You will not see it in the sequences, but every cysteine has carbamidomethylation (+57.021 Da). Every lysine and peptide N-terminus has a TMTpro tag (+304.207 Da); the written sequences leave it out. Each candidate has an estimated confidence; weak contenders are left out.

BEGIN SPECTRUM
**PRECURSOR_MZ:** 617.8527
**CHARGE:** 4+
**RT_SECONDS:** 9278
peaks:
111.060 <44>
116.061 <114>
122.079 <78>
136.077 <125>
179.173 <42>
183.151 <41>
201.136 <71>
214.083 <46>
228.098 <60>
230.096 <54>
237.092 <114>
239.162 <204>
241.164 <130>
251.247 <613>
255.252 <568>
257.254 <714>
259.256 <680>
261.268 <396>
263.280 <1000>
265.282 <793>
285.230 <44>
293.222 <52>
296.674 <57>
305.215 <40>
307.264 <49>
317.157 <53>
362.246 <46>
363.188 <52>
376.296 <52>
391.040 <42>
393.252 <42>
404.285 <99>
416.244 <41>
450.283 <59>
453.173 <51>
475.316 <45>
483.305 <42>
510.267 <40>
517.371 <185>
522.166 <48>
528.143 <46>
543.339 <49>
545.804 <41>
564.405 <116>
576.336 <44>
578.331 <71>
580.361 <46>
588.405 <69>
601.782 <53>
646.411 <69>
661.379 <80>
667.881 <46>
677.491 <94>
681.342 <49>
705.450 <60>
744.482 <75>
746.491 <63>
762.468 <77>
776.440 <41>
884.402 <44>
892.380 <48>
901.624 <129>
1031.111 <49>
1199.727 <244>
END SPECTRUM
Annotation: tag ion = 305.22, b1 = 404.29, b2 = 517.37, y2 = 564.41, y3 = 677.49, b4 = 705.45, b5 = 762.47
Best hit: VLTSGCDSSALEGLPLLK
Chance of being right: 90%
Other possibilities: none in contention
Chemical formula: C96[13C]14H188N22[15N]4O34S | Theoretical neutral mass: 2467.3853 Da | Share of listed intensity explained: 8% | Bond coverage: 6 of 17 | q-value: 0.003 | Residues whose order the peaks leave open: T3-S4, C6-P15, L17-K18

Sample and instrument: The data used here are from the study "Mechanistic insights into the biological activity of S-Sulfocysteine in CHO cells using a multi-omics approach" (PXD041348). Sample origin: Cricetulus griseus. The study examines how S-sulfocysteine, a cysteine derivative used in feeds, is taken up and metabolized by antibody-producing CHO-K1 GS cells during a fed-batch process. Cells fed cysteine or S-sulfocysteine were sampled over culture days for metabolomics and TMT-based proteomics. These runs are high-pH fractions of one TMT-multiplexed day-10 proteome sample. Sample conditions: run type: fraction series; strain: CHO-K1 GS; material: cells; extract: tryptic peptides, high pH reversed-phase fraction; fraction: fraction 3. Digestion of the proteins employed trypsin. The mass spectrometer was timsTOF Pro.